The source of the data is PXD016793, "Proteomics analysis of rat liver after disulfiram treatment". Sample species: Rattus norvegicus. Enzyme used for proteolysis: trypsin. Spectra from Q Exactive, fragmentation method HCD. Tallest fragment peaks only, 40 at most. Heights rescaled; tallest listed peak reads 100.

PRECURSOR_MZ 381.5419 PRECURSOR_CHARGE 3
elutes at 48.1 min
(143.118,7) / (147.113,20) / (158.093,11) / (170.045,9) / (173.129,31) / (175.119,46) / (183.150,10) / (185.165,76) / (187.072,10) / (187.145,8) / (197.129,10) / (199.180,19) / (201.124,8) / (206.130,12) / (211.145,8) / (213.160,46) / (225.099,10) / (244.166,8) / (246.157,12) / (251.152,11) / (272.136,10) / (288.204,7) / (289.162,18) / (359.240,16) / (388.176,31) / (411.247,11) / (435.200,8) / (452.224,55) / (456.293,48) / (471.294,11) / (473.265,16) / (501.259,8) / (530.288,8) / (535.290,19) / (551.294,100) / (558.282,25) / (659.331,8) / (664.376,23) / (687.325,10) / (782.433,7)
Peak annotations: 175.119 = y(1), 246.157 = y(2), 359.240 = y(3), 456.293 = y(4), 388.176 = b(3), 501.259 = b(4), 558.282 = b(5), 687.325 = b(6), 158.093 = y(1)-NH3, 473.265 = a(4), 530.288 = a(5), 659.331 = a(6)
ID: RAC[+57.0215]LGEPLAR
Estimated confidence: secure
Mods: carbamidomethylation on C3; Chemical formula: C47H83N17O14S; Explained intensity: 30%; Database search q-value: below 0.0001